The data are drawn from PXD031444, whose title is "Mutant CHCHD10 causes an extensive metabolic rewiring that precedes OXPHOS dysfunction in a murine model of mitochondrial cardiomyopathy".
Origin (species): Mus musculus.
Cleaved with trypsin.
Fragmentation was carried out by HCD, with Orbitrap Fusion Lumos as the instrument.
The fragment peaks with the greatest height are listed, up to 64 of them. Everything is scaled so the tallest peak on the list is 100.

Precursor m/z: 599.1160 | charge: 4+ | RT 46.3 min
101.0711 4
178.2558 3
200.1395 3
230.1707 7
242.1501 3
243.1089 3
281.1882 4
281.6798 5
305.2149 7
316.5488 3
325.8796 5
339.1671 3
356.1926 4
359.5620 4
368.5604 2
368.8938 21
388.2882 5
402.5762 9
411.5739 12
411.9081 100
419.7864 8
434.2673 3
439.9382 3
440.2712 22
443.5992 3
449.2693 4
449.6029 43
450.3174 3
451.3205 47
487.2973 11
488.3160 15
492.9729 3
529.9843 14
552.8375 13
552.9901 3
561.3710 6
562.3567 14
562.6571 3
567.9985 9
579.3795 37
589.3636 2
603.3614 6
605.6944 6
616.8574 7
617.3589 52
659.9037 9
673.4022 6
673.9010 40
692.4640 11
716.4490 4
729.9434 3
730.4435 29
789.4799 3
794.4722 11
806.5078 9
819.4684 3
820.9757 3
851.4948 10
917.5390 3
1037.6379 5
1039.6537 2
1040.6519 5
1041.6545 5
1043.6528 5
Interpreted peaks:
451.3205 y1
579.3795 y2
692.4640 y3
806.5078 y4
419.7864 b2++
488.3160 b3++
325.8796 b3+++
552.8375 b4++
368.8938 b4+++
617.3589 b5++
411.9081 b5+++
673.9010 b6++
449.6029 b6+++
730.4435 b7++
487.2973 b7+++
794.4722 b8++
529.9843 b8+++
851.4948 b9++
567.9985 b9+++
605.6944 b10+++
561.3710 y2-H2O
562.3567 y2-NH3
281.6798 y2-NH3++
789.4799 y4-NH3
917.5390 y5-NH3
242.1501 internal LQ
243.1089 internal QN
356.1926 internal LQN
101.0711 immonium Q
305.2149 tag ion
Plausible peptides: {"[TMTpro]-TK[TMTpro]HEEILQNLQK[TMTpro]": 0.99}
Modified residues: a TMTpro tag on the N-terminus, a TMTpro tag on K2 and a TMTpro tag on K12 | Formula: C88[13C]21H184N22[15N]6O30 | Calculated mass: 2392.4260 Da | Error: +3.7 ppm | Share of listed intensity explained: 76% | Bonds covered: 10 of 11 | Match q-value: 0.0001 | Protein's organism: Mus musculus | Observed mass: 2392.435 Da | Stretches of unproven order: T1-K2